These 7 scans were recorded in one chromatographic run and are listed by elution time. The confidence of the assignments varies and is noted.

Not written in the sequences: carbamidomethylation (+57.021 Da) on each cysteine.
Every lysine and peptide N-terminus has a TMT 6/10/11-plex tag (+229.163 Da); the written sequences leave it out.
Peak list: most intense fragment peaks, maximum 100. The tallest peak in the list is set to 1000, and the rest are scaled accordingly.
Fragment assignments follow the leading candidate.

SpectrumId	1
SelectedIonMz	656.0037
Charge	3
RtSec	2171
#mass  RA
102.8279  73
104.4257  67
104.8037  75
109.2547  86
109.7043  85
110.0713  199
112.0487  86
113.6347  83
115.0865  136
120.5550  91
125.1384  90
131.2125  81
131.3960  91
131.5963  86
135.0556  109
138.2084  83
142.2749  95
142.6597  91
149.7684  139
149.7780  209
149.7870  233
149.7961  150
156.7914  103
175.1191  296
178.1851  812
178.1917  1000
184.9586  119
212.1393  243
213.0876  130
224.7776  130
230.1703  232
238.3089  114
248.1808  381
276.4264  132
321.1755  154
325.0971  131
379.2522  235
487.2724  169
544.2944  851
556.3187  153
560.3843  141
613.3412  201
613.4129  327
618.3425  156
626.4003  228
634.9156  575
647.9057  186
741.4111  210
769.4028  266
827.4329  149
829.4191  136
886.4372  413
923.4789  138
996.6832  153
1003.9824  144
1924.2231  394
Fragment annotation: 175.1191 y1, 556.3187 y5, 613.3412 y6, 829.4191 y8, 886.4372 y9, 487.2724 b3, 544.2944 b4, 230.1703 whole tag
Leading candidate: GEAGPQ(deam)GPRGSEGPQGVR - 0.65 or GEAGPQGPRGSEGPQGVR with an M+1 precursor - 0.25
Deamidation and a 13C precursor both add about 1 Da.

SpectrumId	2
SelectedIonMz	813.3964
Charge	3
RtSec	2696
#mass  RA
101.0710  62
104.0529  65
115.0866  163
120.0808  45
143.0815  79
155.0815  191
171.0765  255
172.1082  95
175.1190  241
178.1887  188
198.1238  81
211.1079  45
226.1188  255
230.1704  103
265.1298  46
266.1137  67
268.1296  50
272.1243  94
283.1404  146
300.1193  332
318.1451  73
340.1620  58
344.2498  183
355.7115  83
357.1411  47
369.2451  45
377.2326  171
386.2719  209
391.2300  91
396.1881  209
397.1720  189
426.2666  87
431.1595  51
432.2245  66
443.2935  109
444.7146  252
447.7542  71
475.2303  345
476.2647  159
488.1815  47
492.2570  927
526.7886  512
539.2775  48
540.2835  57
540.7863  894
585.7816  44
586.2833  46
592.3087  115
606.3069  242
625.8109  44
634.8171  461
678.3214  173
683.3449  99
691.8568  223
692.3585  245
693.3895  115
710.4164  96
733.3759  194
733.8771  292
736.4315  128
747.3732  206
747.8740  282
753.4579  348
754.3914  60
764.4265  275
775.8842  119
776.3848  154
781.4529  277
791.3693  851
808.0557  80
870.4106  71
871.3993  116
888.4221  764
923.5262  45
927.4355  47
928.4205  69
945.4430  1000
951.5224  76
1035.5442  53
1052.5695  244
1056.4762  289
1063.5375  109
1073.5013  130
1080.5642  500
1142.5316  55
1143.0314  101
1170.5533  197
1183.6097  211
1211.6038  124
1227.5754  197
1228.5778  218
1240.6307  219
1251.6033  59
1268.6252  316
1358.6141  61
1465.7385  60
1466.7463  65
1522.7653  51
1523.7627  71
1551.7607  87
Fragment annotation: 175.1190 y1, 492.2570 y4, 678.3214 y6, 791.3693 y7, 396.1881 y7^2+, 888.4221 y8, 444.7146 y8^2+, 945.4430 y9, 1073.5013 y10, 1170.5533 y11, 585.7816 y11^2+, 1227.5754 y12, 1358.6141 y13, 386.2719 b1, 443.2935 b2, 710.4164 b5, 355.7115 b5^2+, 781.4529 b6, 391.2300 b6^2+, 447.7542 b7^2+, 951.5224 b8, 476.2647 b8^2+, 1080.5642 b9, 540.7863 b9^2+, 1211.6038 b10, 606.3069 b10^2+, 1268.6252 b11, 634.8171 b11^2+, 683.3449 b12^2+, 747.3732 b13^2+, 775.8842 b14^2+, 475.2303 y4-NH3, 870.4106 y8-H2O, 871.3993 y8-NH3, 927.4355 y9-H2O, 928.4205 y9-NH3, 1056.4762 y10-NH3, 426.2666 b2-NH3, 693.3895 b5-NH3, 764.4265 b6-NH3, 1063.5375 b9-NH3, 1251.6033 b11-NH3, 625.8109 b11-H2O^2+, 753.4579 a6, 923.5262 a8, 1052.5695 a9, 1183.6097 a10, 1240.6307 a11, 143.0815 internal-P(ox)G-CO, 155.0815 internal-GP, 171.0765 internal-P(ox)G, 198.1238 internal-PQ-CO, 211.1079 internal-PP(ox), 226.1188 internal-PQ, 268.1296 internal-GPP(ox), 283.1404 internal-GPQ, 300.1193 internal-P(ox)GE, 318.1451 internal-P(ox)GF, 340.1620 internal-GPQG, 357.1411 internal-GEP(ox)G, 397.1720 internal-PP(ox)GE, 431.1595 internal-P(ox)GEM, 488.1815 internal-P(ox)GEMG, 101.0710 immonium Q, 104.0529 immonium M, 120.0808 immonium F, 230.1704 whole tag, 586.2833 y11^2+ 13C, 747.8740 b13^2+ 13C, 776.3848 b14^2+ 13C, 1228.5778 y12 13C
Leading candidate: RGPP(ox)GAP(ox)GEMGPQGPP(ox)GEP(ox)GFR - 0.70

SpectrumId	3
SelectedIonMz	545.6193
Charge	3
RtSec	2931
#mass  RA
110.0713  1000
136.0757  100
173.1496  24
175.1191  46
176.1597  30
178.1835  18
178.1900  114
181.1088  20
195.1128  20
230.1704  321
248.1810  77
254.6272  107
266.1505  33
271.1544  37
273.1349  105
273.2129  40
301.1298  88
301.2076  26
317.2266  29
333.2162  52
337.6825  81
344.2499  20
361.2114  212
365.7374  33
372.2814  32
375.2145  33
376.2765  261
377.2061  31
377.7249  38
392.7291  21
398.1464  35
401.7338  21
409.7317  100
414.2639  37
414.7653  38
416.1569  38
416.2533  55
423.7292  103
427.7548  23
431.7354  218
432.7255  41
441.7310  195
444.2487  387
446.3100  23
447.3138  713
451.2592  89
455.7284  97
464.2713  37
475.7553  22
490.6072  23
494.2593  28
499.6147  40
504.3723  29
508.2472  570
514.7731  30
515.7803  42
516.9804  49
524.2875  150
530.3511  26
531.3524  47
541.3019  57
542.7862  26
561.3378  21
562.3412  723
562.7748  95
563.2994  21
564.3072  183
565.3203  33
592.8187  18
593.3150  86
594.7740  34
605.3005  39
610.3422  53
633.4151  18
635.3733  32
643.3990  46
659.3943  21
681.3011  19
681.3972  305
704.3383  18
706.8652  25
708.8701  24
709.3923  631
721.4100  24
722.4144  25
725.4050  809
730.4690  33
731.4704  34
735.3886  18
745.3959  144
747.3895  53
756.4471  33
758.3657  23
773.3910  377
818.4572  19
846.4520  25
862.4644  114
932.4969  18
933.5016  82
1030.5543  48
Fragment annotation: 376.2765 y1, 447.3138 y2, 562.3412 y3, 725.4050 y4, 862.4644 y5, 431.7354 y5^2+, 933.5016 y6, 1030.5543 y7, 515.7803 y7^2+, 564.3072 y8^2+, 361.2114 b1, 508.2472 b2, 605.3005 b3, 773.3910 b5, 455.7284 b6^2+, 594.7740 b8^2+, 444.2487 b2-CH4SO, 541.3019 b3-CH4SO, 709.3923 b5-CH4SO, 846.4520 b6-CH4SO, 333.2162 a1, 745.3959 a5, 524.2875 prec-CH4SO^3+, 195.1128 internal-PP, 266.1505 internal-PPA, 273.1349 internal-HY-CO, 301.1298 internal-HY, 416.1569 internal-HYD, 681.3011 internal-PPAHYD, 110.0713 immonium H, 136.0757 immonium Y, 230.1704 whole tag
Leading candidate: MM(ox)PPAHYDAK - 0.90 or M(ox)MPPAHYDAK - 0.10
The doubt is over which residue is modified.
Specificity: one end was not made by the enzyme

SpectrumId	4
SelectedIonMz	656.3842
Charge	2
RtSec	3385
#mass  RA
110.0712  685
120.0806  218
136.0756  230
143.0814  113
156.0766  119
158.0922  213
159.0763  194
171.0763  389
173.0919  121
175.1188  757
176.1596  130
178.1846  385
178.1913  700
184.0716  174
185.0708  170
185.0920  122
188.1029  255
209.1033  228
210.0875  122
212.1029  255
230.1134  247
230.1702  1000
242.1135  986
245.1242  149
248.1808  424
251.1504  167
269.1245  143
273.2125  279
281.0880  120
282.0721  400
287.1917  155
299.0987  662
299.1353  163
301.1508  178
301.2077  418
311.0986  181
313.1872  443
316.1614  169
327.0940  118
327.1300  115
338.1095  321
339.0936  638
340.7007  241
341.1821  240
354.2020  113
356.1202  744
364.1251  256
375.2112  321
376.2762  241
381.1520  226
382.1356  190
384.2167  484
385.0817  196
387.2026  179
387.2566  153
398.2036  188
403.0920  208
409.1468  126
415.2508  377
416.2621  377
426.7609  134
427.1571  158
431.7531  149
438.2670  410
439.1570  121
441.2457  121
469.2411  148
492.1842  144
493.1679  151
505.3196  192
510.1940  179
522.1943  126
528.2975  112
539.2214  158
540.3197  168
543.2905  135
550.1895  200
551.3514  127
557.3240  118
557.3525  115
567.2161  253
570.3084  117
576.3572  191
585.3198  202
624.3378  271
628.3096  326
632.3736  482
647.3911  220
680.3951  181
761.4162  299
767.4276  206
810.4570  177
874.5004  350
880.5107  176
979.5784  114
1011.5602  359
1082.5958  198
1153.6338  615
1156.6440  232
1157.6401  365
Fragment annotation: 175.1188 y1, 632.3736 y6, 761.4162 y7, 874.5004 y8, 1011.5602 y9, 301.2077 b1, 438.2670 b2, 551.3514 b3, 680.3951 b4, 767.4276 b5, 384.2167 b5^2+, 880.5107 b6, 979.5784 b7, 158.0922 y1-NH3, 245.1242 y2-NH3, 316.1614 y3-NH3, 375.2112 b5-H2O^2+, 431.7531 b6-H2O^2+, 273.2125 a1, 110.0712 immonium H, 230.1702 whole tag
Leading candidate: AHLESLVASR - 0.99

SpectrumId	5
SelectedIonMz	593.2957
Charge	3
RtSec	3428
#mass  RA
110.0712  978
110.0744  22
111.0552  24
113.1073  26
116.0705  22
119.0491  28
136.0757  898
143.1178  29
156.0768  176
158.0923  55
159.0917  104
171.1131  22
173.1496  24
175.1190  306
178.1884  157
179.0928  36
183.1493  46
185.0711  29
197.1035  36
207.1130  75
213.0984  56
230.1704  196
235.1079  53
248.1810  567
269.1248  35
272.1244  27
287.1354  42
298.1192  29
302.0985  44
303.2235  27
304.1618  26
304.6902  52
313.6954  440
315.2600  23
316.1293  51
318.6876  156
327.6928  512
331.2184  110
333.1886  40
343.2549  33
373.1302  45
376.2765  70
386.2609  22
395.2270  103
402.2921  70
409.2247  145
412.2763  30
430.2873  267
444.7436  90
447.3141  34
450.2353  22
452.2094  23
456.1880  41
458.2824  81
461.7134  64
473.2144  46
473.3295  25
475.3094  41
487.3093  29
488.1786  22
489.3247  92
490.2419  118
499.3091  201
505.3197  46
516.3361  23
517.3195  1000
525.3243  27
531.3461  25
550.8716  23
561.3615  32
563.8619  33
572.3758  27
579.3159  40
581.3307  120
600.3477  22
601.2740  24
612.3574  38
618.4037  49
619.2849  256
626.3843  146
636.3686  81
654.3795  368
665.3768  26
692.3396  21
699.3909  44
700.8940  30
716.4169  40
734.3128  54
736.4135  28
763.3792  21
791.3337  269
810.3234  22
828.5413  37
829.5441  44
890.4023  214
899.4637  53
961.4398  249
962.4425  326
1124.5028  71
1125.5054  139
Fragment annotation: 175.1190 y1, 304.1618 y2, 490.2419 y3, 619.2849 y4, 734.3128 y5, 791.3337 y6, 890.4023 y7, 961.4398 y8, 1124.5028 y9, 331.2184 b1, 430.2873 b2, 517.3195 b3, 654.3795 b4, 327.6928 b4^2+, 409.2247 b5^2+, 444.7436 b6^2+, 158.0923 y1-NH3, 287.1354 y2-NH3, 473.2144 y3-NH3, 601.2740 y4-H2O, 412.2763 b2-H2O, 499.3091 b3-H2O, 636.3686 b4-H2O, 318.6876 b4-H2O^2+, 303.2235 a1, 402.2921 a2, 489.3247 a3, 626.3843 a4, 143.1178 internal-AV-CO, 171.1131 internal-AV, 207.1130 internal-YA-CO, 235.1079 internal-YA, 272.1244 internal-VGD, 298.1192 internal-EW-H2O, 302.0985 internal-GDE, 316.1293 internal-EW, 488.1786 internal-GDEW, 110.0712 immonium H, 136.0757 immonium Y, 159.0917 immonium W, 230.1704 whole tag
Leading candidate: TVSHYAVGDEWER - 0.99
Specificity: one end was not made by the enzyme

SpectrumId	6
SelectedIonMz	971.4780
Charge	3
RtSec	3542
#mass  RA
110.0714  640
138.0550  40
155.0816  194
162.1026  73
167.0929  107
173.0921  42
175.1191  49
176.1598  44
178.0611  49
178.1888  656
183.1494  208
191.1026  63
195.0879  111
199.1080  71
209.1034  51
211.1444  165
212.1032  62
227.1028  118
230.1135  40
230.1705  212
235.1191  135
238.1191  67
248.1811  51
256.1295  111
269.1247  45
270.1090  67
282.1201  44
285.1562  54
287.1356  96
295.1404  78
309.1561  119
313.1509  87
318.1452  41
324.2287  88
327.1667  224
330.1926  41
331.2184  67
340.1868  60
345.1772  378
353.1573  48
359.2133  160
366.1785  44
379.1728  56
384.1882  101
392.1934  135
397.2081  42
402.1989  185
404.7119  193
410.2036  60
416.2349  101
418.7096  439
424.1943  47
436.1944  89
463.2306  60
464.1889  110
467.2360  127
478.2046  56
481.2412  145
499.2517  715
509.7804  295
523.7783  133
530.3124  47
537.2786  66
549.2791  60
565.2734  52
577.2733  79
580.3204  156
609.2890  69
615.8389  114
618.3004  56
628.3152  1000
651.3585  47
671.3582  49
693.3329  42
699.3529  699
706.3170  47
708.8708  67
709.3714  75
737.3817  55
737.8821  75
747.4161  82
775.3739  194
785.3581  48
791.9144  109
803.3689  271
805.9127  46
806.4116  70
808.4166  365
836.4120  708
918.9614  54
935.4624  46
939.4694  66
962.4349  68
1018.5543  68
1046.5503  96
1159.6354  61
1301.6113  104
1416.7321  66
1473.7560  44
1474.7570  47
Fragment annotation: 191.1026 y2, 345.1772 y4, 402.1989 y5, 499.2517 y6, 693.3329 y8, 962.4349 y11, 1301.6113 y14, 359.2133 b1, 416.2349 b2, 628.3152 b4, 699.3529 b5, 836.4120 b6, 418.7096 b6^2+, 467.2360 b7^2+, 1046.5503 b8, 523.7783 b8^2+, 1159.6354 b9, 580.3204 b9^2+, 615.8389 b10^2+, 651.3585 b11^2+, 1416.7321 b12, 708.8708 b12^2+, 1473.7560 b13, 737.3817 b13^2+, 805.9127 b14^2+, 918.9614 b16^2+, 173.0921 y2-H2O, 230.1135 y3-H2O, 327.1667 y4-H2O, 384.1882 y5-H2O, 481.2412 y6-H2O, 618.3004 y7-H2O, 331.2184 a1, 671.3582 a5, 808.4166 a6, 1018.5543 a8, 155.0816 internal-GP, 167.0929 internal-GH-CO, 183.1494 internal-PI-CO, 195.0879 internal-GH, 199.1080 internal-PE-CO, 209.1034 internal-AH, 211.1444 internal-PI, 212.1032 internal-GPG, 227.1028 internal-PE, 235.1191 internal-HP, 238.1191 internal-PGT-H2O, 256.1295 internal-PGT, 270.1090 internal-GPD, 309.1561 internal-PGPG, 313.1509 internal-GPGT, 324.2287 internal-PIL, 340.1868 internal-PEL, 397.2081 internal-PELG, 410.2036 internal-PGPGT, 609.2890 internal-PELGPD, 110.0714 immonium H, 230.1705 whole tag, 709.3714 b12^2+ 13C, 737.8821 b13^2+ 13C, 806.4116 b14^2+ 13C, 1474.7570 b13 13C
Leading candidate: EGPDAHPILAADGHPELGPDGHPGPGTA with an M+1 precursor - 0.99

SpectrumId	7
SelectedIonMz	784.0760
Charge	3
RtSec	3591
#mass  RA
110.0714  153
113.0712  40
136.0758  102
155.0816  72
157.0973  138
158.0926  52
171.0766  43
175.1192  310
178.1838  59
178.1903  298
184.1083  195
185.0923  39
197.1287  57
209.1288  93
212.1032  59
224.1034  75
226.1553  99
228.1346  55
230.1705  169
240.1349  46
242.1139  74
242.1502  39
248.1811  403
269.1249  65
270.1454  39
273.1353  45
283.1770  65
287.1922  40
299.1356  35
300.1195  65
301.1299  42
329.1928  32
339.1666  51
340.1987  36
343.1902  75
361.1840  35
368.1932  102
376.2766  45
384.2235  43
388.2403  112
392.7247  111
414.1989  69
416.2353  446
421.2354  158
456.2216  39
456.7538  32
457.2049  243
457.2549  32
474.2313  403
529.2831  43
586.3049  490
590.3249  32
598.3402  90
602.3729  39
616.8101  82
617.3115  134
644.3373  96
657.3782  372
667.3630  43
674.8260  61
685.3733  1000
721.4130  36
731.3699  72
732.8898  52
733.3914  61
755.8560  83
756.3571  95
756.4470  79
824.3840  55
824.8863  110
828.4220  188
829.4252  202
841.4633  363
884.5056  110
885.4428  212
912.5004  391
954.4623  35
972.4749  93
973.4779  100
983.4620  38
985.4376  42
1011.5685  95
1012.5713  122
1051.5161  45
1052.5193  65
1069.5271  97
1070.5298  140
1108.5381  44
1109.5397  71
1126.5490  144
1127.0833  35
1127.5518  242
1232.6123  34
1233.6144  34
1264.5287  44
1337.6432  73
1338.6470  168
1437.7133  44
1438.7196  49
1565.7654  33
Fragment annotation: 175.1192 y1, 361.1840 y3, 474.2313 y4, 644.3373 y6, 731.3699 y7, 828.4220 y8, 885.4428 y9, 972.4749 y10, 1069.5271 y11, 1126.5490 y12, 287.1922 b1, 416.2353 b2, 158.0926 y1-NH3, 456.2216 y4-H2O, 457.2049 y4-NH3, 954.4623 y10-H2O, 1051.5161 y11-H2O, 1108.5381 y12-H2O, 1337.6432 y15-H2O, 1565.7654 y18-NH3, 388.2403 a2, 224.1034 internal-GPS-H2O, 228.1346 internal-VGA, 242.1139 internal-GPS, 299.1356 internal-GPSG, 300.1195 internal-P(ox)GE, 339.1666 internal-PSGP, 230.1705 whole tag, 973.4779 y10 13C
Leading candidate: GEPGVVGAVGTAGPSGPSGLP(ox)GER - 0.40

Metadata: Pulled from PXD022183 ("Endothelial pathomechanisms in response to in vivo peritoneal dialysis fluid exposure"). The analysed material came from Homo sapiens. The proteins underwent trypsin digestion. MS instrument: Q Exactive | fragmentation: HCD.